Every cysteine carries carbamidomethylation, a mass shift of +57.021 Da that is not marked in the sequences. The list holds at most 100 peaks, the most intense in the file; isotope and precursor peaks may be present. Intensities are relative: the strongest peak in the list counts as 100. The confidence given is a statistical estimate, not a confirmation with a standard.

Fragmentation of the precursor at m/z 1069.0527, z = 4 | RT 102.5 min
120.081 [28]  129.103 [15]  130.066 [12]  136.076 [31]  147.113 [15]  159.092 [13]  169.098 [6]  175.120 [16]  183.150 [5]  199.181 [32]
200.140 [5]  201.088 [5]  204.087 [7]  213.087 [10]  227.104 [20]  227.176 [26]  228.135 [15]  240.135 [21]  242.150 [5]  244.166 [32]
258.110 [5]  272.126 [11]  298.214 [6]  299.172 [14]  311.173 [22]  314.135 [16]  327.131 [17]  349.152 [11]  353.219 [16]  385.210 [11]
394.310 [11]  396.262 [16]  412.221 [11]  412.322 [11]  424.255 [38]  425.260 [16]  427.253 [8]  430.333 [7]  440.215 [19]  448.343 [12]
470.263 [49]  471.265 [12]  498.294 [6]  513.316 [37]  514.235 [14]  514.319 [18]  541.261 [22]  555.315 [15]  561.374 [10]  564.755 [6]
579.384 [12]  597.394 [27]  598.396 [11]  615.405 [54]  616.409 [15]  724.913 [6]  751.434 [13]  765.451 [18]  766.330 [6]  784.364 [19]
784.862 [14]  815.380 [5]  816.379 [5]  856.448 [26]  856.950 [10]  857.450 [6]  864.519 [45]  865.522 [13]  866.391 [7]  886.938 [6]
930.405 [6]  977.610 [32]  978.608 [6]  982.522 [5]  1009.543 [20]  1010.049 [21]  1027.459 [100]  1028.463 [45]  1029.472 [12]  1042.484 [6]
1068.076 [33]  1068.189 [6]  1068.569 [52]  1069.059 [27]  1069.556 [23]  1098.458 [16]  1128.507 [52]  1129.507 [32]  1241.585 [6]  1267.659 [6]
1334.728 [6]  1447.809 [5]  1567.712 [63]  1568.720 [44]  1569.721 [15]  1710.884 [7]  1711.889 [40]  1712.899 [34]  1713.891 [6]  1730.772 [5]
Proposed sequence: IIAEAGPIVIGEGNLIEEQALIINAYPDNITPDTEDPEPK isolated at M+1
P(correct): 90%
Runners-up: nothing close
PTMs: none | Formula: C190H303N45O66 | Bond coverage: 20 of 39 | From protein: Dynactin subunit 6 (DCTN6, O00399) | Location: 41-80 | Protein's organism: Homo sapiens | Neutral mass: 4272.182 Da (M+1 peak) | Stretches of unproven order: P7-I8, G11-N14, I16-A25, P27-N29, T34-D36, P37-E38
Fragment ions: 1027.459 -> y9; 1567.712 -> y14; 1128.507 -> y10; 470.263 -> y4; 864.519 -> b9; 1028.463 -> y9 M+1; 1568.720 -> y14 M+1; 977.610 -> b10; 1129.507 -> y10 M+1; 199.181 -> a2; 244.166 -> y2; 136.076 -> imm Y; 227.176 -> b2; 541.261 -> internal-PDNIT; 227.104 -> internal-PE; 784.364 -> y14++; 440.215 -> internal-PDNI; 765.451 -> b8; 327.131 -> internal-PDN; 314.135 -> internal-TPD; 1569.721 -> y14 M+2; 228.135 -> internal-NL; 147.113 -> y1; 129.103 -> y1-H2O; 555.315 -> b6; 299.172 -> internal-INA; 784.862 -> y14++ M+1; 514.235 -> y9++; 865.522 -> b9 M+1; 1029.472 -> y9 M+2; 471.265 -> y4 M+1; 349.152 -> y6-NH3++; 385.210 -> internal-IAEA; 272.126 -> internal-AEA; 213.087 -> internal-PD; 427.253 -> b4; 498.294 -> b5; 978.608 -> b10 M+1; 298.214 -> b3; 930.405 -> y8; 1334.728 -> b14; 1241.585 -> y11; 564.755 -> y10++; 200.140 -> internal-NL-CO; 815.380 -> y7; 1730.772 -> y15; 816.379 -> y7 M+1; 201.088 -> internal-AE; 258.110 -> internal-EQ; 1447.809 -> b15

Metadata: The sample was taken from Homo sapiens. Sample details: material: kidney tissue; method: LC-MS/MS, Q Exactive HF. Protease: trypsin. The data were collected using HCD fragmentation.